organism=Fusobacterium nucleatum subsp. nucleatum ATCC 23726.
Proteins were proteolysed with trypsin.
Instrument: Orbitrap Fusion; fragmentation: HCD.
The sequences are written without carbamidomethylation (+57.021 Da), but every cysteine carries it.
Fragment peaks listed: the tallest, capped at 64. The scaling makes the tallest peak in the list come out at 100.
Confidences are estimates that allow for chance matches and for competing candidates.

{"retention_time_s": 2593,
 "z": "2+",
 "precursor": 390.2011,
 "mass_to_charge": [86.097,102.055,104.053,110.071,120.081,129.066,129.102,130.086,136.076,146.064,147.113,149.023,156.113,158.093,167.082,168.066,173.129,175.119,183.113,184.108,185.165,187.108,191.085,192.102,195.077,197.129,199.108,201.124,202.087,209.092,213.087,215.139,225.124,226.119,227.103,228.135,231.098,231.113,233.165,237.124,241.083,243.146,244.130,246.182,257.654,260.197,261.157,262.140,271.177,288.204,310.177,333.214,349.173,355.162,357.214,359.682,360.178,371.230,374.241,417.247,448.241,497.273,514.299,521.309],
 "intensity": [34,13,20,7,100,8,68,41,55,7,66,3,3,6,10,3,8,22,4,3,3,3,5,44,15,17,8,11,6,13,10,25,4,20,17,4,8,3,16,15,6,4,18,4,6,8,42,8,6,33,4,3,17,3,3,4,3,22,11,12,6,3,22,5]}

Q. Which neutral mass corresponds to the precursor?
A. Take the m/z, subtract 1.00728, multiply what remains by 2, and you get 778.388 Da.

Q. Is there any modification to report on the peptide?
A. Negative.

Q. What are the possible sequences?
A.
- MSLVSDK (probable)

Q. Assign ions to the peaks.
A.
  86.097 Imm-L/I
  104.053 Imm-M
  129.102 y(1)-H2O
  130.086 y(1)-NH3
  147.113 y(1)
  191.085 a(2)
  244.130 y(2)-H2O
  262.140 y(2)
  349.173 y(3)
  448.241 y(4)

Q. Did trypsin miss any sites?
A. It has none.

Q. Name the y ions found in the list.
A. y1, y2, y3 and y4.

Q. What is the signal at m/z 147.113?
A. The ion observed at m/z 147.113 is y(1). It represents the last residue (K), charge 1+.

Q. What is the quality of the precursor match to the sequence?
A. Calculation gives m/z 390.2020, hence an error of -2.4 ppm.